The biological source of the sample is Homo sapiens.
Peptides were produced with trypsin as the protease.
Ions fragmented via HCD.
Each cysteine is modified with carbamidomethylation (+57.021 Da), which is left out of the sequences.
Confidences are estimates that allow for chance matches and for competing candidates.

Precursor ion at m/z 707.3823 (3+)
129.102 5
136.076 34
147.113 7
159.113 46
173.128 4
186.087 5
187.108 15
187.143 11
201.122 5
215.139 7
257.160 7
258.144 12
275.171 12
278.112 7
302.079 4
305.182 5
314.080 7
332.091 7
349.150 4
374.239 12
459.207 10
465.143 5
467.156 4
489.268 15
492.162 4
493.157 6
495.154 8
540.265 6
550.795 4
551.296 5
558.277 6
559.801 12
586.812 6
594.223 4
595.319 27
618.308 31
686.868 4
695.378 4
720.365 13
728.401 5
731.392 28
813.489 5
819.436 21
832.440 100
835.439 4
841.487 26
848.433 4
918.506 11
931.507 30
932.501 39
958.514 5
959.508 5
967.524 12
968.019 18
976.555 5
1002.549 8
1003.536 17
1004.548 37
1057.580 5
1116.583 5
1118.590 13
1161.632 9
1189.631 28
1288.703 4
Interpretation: SVGGIRASLYNAVTIEDVQK (firm, 99%)
Mods: none
Calculated mass: 2119.1273 Da
Intensity explained: 78%
Taxon: Homo sapiens
Neutral mass: 2119.125 Da
Fragment ions: 129.102 y1-H2O, 136.076 imm Y, 147.113 y1, 159.113 a2, 173.128 SL-CO internal, 186.087 NA internal, 187.108 b2, 187.143 TI-CO internal, 201.122 SL internal, 215.139 TI internal, 257.160 y2-H2O, 258.144 y2-NH3, 275.171 y2, 278.112 YN internal, 349.150 YNA internal, 374.239 y3, 459.207 TIED internal, 489.268 y4, 550.795 b11-H2O++, 551.296 b11-H2O++ isotope, 559.801 b11++, 586.812 b12-NH3++, 595.319 b12++, 618.308 y5, 686.868 b14-NH3++, 695.378 b14++, 728.401 b8, 731.392 y6, 813.489 a9, 832.440 y7, 841.487 b9, 931.507 y8, 958.514 y18-H2O++, 967.524 y18++, 968.019 y18++ isotope, 976.555 a10, 1002.549 y9, 1004.548 b10, 1116.583 y10, 1118.590 b11, 1161.632 a12, 1189.631 b12, 1288.703 b13